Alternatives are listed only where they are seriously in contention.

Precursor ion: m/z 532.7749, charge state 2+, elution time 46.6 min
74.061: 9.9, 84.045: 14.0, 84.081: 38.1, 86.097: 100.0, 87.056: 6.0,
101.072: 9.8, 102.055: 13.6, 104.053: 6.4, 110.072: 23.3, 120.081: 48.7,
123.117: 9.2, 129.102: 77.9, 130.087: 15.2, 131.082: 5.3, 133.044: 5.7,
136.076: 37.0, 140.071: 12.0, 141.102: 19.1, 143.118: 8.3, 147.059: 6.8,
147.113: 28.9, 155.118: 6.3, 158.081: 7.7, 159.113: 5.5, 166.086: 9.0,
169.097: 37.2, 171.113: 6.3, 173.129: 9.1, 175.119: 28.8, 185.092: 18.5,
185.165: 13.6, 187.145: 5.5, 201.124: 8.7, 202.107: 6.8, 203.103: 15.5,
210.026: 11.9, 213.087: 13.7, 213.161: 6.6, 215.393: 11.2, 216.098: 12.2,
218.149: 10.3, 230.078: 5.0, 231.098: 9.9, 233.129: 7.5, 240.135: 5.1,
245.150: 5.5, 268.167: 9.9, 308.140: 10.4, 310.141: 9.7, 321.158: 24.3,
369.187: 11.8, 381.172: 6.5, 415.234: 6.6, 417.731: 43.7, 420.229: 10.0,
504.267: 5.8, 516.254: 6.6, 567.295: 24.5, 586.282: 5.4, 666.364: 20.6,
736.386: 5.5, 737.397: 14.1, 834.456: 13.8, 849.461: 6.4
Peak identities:
74.061,imm(T)
84.045,imm(E-H2O)
84.081,imm(K-NH3)
102.055,a1
120.081,imm(F)
129.102,y1-H2O
130.087,y1-NH3
147.113,y1
203.103,a2
213.087,b2-H2O
231.098,b2
268.167,int. PAV
310.141,b3-H2O
321.158,y2
381.172,b4-H2O
415.234,int. PAVF
417.731,y7 2+
420.229,y3
567.295,y4
666.364,y5
737.397,y6
834.456,y7
Call: ETPAVFVC[Propionamide]K (confidence 75%)

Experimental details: Biological source: Ectocarpus siliculosus. Sample details: strain: Ec32; material: histones from isolated nuclei; extract: acid-extracted histones, SDS-PAGE gel band, protease digest. The enzyme used for digestion was trypsin. Peptides were fragmented with HCD and the spectra were recorded on Q Exactive HF-X.